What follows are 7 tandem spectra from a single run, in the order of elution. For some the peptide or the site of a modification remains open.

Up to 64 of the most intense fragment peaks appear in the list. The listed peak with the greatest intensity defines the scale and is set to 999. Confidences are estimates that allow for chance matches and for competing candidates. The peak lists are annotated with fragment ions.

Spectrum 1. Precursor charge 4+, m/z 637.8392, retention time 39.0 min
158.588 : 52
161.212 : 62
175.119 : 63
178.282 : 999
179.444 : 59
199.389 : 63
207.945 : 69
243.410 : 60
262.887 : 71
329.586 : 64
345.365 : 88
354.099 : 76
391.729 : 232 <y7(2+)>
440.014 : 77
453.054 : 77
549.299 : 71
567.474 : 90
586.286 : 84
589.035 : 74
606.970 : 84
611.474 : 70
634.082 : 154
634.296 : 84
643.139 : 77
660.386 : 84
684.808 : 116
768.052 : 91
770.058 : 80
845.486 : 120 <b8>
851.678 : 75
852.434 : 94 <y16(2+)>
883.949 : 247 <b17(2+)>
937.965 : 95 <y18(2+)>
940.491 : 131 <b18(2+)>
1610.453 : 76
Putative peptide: KLYGVIGNPIGHSMSPDIHNASLK
How sure: 60%
Competing matches: none of these, probability 40%

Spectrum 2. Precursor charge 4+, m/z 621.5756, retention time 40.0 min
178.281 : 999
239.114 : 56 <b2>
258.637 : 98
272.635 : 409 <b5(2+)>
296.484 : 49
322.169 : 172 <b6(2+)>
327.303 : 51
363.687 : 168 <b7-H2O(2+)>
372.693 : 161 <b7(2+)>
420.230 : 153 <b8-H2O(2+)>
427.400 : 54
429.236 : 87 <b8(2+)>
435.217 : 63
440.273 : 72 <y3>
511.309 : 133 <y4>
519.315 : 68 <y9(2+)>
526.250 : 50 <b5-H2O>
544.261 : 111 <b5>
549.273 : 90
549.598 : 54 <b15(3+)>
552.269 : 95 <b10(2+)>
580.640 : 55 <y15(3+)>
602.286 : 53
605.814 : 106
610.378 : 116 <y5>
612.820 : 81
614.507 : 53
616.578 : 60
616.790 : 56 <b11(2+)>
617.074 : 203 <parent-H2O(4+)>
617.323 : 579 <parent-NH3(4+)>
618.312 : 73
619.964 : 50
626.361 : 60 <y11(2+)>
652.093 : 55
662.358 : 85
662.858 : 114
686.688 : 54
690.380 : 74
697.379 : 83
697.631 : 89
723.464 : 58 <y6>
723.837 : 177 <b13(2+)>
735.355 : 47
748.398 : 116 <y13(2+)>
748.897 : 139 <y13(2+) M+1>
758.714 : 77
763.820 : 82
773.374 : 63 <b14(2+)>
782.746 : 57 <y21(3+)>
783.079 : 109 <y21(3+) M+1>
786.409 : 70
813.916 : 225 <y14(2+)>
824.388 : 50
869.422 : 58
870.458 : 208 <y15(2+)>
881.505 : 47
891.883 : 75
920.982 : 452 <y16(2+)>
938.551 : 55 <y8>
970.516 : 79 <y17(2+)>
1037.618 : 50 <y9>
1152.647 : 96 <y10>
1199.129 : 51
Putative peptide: HTAPHVTLMDEVDVTNLVAHRK
How sure: 99%
Error: -0.7 ppm
Share of listed intensity explained: 61%

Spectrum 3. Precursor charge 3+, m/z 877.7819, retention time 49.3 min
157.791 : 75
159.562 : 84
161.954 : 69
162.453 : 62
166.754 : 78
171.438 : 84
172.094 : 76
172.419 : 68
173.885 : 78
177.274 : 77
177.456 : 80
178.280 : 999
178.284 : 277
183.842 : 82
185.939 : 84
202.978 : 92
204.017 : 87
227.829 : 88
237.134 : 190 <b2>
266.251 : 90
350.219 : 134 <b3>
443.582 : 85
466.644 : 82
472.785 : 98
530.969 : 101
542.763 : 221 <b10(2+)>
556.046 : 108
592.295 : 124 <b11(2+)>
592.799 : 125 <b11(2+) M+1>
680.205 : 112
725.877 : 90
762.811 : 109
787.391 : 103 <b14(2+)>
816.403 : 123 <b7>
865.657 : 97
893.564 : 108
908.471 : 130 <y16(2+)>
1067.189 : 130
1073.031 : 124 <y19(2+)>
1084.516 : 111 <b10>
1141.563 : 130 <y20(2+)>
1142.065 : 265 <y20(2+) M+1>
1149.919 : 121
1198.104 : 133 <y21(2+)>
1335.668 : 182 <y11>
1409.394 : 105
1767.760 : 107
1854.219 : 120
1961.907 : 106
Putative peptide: VHIHAEEPGNVLNYAQHYGELIK
How sure: 90%
Error: -0.1 ppm
Share of listed intensity explained: 33%

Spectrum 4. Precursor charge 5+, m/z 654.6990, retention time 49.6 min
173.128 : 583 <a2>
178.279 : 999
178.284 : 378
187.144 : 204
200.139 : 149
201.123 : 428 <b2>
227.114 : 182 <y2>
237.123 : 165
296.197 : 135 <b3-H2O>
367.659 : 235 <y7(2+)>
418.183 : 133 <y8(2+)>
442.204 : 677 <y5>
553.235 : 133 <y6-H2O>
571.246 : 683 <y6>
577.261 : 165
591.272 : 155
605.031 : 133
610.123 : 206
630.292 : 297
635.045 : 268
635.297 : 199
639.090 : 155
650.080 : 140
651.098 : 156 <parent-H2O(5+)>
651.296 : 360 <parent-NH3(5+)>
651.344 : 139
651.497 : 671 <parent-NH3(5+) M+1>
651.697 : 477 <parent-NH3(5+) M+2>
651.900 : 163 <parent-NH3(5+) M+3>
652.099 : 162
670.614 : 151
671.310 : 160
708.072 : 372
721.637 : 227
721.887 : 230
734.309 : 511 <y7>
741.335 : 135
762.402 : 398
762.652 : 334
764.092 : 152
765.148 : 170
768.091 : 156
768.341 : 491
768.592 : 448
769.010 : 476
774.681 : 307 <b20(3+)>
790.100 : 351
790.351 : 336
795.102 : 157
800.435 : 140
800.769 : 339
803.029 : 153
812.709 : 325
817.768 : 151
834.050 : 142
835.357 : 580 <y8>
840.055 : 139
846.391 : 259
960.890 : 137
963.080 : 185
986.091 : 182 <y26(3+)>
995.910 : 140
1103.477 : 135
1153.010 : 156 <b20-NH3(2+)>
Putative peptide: ISIAYDMHVGDEQEHLHNMTITYEGGTHA
How sure: 90%
Error: +1.0 ppm
Share of listed intensity explained: 38%

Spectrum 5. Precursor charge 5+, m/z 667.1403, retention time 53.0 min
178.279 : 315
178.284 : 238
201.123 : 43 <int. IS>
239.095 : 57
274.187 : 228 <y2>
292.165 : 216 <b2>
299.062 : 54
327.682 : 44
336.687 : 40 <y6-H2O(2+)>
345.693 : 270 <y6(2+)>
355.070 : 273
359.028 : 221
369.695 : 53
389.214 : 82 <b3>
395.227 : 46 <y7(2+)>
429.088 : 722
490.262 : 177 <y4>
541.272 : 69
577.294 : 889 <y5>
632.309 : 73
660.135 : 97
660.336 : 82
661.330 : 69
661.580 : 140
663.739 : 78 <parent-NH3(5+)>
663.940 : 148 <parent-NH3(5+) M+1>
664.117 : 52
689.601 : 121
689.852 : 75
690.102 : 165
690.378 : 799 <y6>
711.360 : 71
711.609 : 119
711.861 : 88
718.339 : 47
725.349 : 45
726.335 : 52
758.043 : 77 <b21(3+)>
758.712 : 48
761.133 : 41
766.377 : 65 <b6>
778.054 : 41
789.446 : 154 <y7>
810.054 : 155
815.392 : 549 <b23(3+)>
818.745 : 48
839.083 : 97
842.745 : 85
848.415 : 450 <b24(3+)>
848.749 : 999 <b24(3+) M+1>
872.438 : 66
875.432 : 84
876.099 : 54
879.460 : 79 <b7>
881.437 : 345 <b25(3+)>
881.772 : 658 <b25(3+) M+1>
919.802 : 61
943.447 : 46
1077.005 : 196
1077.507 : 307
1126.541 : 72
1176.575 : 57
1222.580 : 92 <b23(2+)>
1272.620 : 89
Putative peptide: YKPDYVINTGSAGGFHHTLNVGDVVISTDVR
How sure: 90%
Error: +0.5 ppm
Share of listed intensity explained: 57%

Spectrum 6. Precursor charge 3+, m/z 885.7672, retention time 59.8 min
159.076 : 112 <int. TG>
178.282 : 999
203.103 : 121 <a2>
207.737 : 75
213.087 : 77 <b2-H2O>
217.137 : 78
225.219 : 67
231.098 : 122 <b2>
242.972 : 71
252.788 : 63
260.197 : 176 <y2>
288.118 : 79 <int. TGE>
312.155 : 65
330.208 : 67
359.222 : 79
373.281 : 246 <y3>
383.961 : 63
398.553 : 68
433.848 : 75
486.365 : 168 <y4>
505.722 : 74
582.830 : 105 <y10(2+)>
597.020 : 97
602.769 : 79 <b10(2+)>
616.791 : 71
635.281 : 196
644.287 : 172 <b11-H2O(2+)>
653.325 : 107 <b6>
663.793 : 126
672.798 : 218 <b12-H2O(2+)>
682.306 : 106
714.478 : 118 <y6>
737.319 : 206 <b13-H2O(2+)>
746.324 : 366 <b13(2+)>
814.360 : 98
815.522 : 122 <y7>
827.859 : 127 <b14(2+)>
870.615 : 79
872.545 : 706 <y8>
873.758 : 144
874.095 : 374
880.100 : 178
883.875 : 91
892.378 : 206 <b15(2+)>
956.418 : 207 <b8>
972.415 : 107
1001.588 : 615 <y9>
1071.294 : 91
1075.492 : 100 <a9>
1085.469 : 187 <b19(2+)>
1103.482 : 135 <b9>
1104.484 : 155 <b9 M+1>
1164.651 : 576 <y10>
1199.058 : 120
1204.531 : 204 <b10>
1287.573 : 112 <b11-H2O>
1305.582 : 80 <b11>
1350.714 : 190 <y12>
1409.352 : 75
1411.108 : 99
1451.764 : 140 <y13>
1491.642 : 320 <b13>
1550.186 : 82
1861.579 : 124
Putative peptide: TETIAHC[+71.0371]EFTTGEYEGTEVILLK
How sure: 90%

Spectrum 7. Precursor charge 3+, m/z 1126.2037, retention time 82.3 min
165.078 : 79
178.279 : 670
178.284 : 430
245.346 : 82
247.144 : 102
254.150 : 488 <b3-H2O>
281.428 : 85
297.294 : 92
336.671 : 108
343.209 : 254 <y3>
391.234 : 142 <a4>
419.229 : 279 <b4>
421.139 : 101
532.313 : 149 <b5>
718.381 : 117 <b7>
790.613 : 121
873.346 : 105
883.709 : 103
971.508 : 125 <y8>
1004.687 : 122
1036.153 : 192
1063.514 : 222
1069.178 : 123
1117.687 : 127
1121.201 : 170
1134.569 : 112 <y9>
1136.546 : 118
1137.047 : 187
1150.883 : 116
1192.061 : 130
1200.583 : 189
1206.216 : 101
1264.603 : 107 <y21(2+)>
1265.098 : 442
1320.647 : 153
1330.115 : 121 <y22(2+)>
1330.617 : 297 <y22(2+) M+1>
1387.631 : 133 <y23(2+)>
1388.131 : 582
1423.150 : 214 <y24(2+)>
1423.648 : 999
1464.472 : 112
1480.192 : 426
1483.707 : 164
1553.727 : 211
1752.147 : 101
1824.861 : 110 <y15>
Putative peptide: ATVFIADMEQFAEVNEVYGQYFDTHKPAR
How sure: 90%
Error: +0.7 ppm
Share of listed intensity explained: 27%

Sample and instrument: The sample derives from Bacillus subtilis subsp. subtilis str. 168. Experimental condition: strain: 168; material: cells, soluble proteome; treatment: in-cell crosslinking with DSSO; extract: crosslinked peptides enriched by cation exchange and size exclusion chromatography. enzyme=trypsin. Spectra from Orbitrap Fusion Lumos.